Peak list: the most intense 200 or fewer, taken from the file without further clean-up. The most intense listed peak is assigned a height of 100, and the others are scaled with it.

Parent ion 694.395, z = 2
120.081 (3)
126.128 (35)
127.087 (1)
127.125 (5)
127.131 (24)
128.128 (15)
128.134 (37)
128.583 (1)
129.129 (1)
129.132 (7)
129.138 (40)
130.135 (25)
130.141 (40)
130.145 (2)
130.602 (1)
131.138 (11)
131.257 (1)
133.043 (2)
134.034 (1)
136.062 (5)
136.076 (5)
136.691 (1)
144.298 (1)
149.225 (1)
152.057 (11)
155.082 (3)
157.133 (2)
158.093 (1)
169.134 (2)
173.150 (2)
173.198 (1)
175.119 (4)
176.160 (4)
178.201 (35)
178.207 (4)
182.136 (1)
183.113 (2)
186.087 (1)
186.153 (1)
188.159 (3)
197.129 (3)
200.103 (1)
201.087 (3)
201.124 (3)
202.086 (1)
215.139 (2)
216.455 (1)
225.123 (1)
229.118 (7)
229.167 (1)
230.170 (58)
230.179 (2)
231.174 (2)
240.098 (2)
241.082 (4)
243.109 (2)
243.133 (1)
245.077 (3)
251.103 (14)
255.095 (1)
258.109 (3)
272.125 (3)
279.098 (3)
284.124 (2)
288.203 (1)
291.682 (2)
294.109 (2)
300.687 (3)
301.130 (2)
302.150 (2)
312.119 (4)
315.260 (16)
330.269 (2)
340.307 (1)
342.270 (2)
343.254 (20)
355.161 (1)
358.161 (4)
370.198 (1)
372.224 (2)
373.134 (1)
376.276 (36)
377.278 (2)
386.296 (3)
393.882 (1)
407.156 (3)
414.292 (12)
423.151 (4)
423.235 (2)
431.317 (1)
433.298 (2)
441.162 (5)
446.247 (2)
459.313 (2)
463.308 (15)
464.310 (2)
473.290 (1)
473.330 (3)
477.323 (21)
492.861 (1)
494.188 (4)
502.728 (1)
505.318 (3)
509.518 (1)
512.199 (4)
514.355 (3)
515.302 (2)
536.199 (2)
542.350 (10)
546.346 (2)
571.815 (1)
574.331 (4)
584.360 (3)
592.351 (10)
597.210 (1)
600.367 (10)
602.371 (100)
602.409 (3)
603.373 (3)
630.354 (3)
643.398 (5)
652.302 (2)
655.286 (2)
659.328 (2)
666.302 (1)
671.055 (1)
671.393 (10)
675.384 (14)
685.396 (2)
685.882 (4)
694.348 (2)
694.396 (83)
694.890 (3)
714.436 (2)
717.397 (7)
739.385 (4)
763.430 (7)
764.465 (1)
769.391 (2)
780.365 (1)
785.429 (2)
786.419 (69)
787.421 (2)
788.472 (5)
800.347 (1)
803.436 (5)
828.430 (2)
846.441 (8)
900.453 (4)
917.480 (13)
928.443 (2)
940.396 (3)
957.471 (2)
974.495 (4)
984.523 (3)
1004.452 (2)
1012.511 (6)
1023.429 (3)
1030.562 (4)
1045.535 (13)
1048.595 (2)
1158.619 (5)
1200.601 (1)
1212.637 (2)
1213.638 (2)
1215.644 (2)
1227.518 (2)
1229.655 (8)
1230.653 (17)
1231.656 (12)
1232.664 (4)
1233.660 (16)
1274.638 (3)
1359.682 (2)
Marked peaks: 126.128 reporter ion, 127.125 reporter ion, 127.131 reporter ion, 128.128 reporter ion, 128.134 reporter ion, 129.129 reporter ion, 129.132 reporter ion, 129.138 reporter ion, 130.135 reporter ion, 130.141 reporter ion, 130.145 reporter ion, 131.138 reporter ion, 200.103 AQ internal, 230.170 intact tag, 231.174 intact tag 13C, 240.098 QE-H2O internal, 245.077 ED internal, 258.109 QE internal, 315.260 a1, 343.254 b1, 373.134 QED internal, 376.276 y1, 377.278 y1 13C, 386.296 a2, 414.292 b2, 505.318 y2, 514.355 a3, 542.350 b3, 584.360 y3-H2O, 602.371 y3, 603.373 y3 13C, 643.398 a4, 671.393 b4, 685.396 p-H2O^2, 685.882 p-NH3^2, 694.396 p^2, 717.397 y4, 769.391 b5-NH3, 786.419 b5, 787.421 b5 13C, 828.430 y5-H2O, 846.441 y5, 957.471 y6-NH3, 974.495 y6, 984.523 a7, 1012.511 b7, 1045.535 y7
Candidate peptides:
1) [TMT6plex]-IAQEDPEK[TMT6plex] (99%)
Elemental formula: C55[13C]8H104N12[15N]2O20 | Theoretical neutral mass: 1386.7760 Da | Protein match: Zinc finger ZZ-type and EF-hand domain-containing protein 1 (Zzef1, Q5SSH7) | Neutral mass: 1386.775 Da | Order not fixed by the main ion series: none

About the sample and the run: Material from Mus musculus was analysed. Conditions of this sample: run type: fraction series; material: liver; genotype: Hlcs floxed; time: 24 h fasted; tmt mix: eGFP-injected control and iCre-injected Hlcs liver knockout; fraction: 18. Proteolysis: trypsin. Recorded with HCD fragmentation (instrument: Orbitrap Fusion Lumos).